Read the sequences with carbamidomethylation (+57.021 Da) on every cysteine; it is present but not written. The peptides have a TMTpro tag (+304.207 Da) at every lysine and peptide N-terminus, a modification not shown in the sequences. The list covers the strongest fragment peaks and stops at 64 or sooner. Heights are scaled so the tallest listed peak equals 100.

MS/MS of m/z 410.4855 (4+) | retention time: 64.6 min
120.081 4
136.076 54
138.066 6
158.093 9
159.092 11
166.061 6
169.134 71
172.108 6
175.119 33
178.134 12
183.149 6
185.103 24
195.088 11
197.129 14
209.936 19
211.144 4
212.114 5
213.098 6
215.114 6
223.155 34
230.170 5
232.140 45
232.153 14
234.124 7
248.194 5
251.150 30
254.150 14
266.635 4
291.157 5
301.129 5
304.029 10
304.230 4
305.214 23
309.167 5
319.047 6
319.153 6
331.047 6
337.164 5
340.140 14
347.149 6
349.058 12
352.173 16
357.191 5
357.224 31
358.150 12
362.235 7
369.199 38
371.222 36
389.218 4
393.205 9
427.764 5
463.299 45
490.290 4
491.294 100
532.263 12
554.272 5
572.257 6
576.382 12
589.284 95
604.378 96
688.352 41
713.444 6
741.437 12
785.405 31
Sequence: WLHLPVGYHGR 0.99
PTMs: only the fixed ones
Elemental formula: C72[13C]7H116N20[15N]2O16
Error: +0.8 ppm
Share of listed intensity explained: 81%
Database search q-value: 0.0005
Species: Rattus norvegicus
Observed mass: 1637.913 Da
Identified fragments: immonium Y 136.08, y1-NH3 158.09, immonium W 159.09, internal PV-CO 169.13, y1 175.12, internal LP-CO 183.15, y3++ 185.10, internal HG 195.09, internal PV 197.13, internal LP 211.14, y2-NH3 215.11, internal LH-CO 223.16, y2 232.14, internal LH 251.15, internal PVG 254.15, y4++ 266.64, internal YH 301.13, tag ion 305.21, y3-NH3 352.17, internal GYH 358.15, y3 369.20, b3++ 371.22, y7++ 393.21, b4++ 427.76, a1 463.30, b1 491.29, y4 532.26, internal PVGYH 554.27, y5-NH3 572.26, a2 576.38, y5 589.28, b2 604.38, y6 688.35, a3 713.44, b3 741.44, y7 785.41

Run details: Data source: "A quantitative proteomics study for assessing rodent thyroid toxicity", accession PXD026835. Sample species: Rattus norvegicus. enzyme=trypsin. Mass spectrometer Q Exactive HF, fragmentation HCD.